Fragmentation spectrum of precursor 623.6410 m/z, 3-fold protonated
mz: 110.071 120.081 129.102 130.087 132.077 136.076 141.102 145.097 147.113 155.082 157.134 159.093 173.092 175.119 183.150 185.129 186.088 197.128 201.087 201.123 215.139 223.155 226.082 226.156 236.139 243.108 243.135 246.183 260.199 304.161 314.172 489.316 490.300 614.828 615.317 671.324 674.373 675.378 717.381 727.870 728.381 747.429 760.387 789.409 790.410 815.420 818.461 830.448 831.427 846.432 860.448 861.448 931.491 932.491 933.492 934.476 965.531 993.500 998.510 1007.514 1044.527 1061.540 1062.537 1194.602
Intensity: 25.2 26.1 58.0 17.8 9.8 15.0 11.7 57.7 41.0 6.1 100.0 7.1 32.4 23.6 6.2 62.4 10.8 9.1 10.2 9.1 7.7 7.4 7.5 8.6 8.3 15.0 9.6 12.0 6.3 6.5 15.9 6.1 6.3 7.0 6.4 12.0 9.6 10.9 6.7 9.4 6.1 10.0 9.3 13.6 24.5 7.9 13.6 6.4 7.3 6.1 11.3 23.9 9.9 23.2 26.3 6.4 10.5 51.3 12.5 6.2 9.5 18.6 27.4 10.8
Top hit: TANQLM[Oxidation]NDFAEKETLK
Probability: 0.99
Competing matches: n/a
Theoretical neutral mass: 1867.8986 Da; Share of listed intensity explained: 32%; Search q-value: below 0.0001; Order not shown by the fragments: T1-A2, N3-Q4, N7-D8, E11-T14
Peak labels:
129.102,y1-H2O
145.097,a2
147.113,y1
173.092,b2
1062.537,y9-H2O
120.081,Imm-F
130.087,y1-NH3
818.461,y7
671.324,y11++
1194.602,y10
965.531,y8
747.429,y6
727.870,y12++
260.199,y2
155.082,b2-H2O

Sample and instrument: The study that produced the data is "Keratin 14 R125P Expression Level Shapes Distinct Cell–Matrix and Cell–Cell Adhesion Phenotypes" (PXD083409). The sample comes from Homo sapiens. Experimental condition: material: integrin adhesion complexes from keratinocytes; time: 72 h culture; extract: DTBP-crosslinked integrin adhesion complex isolation, in-gel trypsin digestion. Digestion of the proteins employed trypsin. These spectra were measured on Q Exactive HF.